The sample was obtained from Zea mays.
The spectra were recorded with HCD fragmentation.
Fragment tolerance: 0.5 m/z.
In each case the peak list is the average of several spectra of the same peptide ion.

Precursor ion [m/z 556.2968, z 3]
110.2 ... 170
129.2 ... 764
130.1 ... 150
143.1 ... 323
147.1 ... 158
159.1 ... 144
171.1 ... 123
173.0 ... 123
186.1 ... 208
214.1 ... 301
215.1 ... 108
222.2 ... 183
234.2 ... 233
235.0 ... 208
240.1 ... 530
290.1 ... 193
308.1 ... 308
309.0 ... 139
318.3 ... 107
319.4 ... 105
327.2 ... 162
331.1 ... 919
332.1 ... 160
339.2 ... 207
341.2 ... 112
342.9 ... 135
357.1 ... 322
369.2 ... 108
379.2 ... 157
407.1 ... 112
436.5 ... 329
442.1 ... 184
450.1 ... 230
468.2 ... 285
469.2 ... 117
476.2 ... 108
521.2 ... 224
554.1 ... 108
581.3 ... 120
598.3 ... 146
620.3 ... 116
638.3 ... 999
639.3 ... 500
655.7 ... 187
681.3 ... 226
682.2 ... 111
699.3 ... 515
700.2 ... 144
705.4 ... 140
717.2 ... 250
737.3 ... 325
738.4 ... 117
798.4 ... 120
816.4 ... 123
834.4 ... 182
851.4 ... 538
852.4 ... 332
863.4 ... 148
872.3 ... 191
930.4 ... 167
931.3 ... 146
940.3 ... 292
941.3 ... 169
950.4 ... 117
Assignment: EKVN[Deamidated]GSTVNVGIHPSK
Reliability: confident
Modified residues: deamidation on N4
Bonds covered: 11 of 15
Residues the ladder does not order: E1-K2, N4-T7
Fragment assignments: [(147.1, "y1+"), (234.2, "y2+"), (331.1, "y3+"), (357.1, "b3+"), (369.2, "y7++"), (468.2, "y4+"), (469.2, "y4+ iso1"), (476.2, "y9++"), (581.3, "y5+"), (598.3, "y12++ or b6-H2O+"), (620.3, "y6-H2O+"), (638.3, "y6+"), (639.3, "y6+ iso1"), (655.7, "y13++"), (699.3, "b7-H2O+"), (705.4, "y14++"), (717.2, "b7+"), (737.3, "y7+"), (738.4, "y7+ iso1"), (816.4, "b8+"), (834.4, "y8-NH3+"), (851.4, "y8+"), (852.4, "y8+ iso1"), (930.4, "b9+"), (950.4, "y9+")]